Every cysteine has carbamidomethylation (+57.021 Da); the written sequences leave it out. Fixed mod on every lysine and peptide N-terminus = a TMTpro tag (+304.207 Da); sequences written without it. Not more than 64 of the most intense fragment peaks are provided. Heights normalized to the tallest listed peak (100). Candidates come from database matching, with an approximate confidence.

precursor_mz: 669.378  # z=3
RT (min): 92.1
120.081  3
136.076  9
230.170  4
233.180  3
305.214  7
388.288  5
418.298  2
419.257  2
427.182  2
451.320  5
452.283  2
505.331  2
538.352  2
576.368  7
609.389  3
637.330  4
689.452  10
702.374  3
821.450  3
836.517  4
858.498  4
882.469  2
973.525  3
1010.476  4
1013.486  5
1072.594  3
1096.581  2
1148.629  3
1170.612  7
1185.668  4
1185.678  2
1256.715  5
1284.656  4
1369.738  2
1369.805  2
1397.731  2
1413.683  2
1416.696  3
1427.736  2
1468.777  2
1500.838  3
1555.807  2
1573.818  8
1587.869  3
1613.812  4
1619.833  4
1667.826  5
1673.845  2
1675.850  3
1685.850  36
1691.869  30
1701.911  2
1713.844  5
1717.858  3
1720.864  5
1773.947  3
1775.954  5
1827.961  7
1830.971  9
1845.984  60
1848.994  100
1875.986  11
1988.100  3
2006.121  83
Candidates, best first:
#1 NSMIALVDNLASK and a sodium ion in place of a proton (+21.982 Da), position not fixed by the fragments: 0.40
#2 anything else: 0.60
Fragment assignments: whole tag (305.214); b1 (419.257); y1 (451.320); y2 (538.352); y3 (609.389); b3 (637.330); b5 (821.450); y5 (836.517); y6 (973.525); y7 (1072.594); b8 (1170.612); y8 (1185.678); y9 (1256.715); b9 (1284.656); a10 (1369.738); y10 (1369.805); b10 (1397.731); b11 (1468.777); y11 (1500.838); b12 (1555.807); y12 (1587.869); p (2006.121)

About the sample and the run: organism=Rattus norvegicus. Conditions of this sample: material: hippocampus; time: aged (70 weeks old at start); tmt mix: ethanol gavage and water gavage rats; fraction: 14. Proteolysis: trypsin. The instrument in this experiment was Q Exactive HF.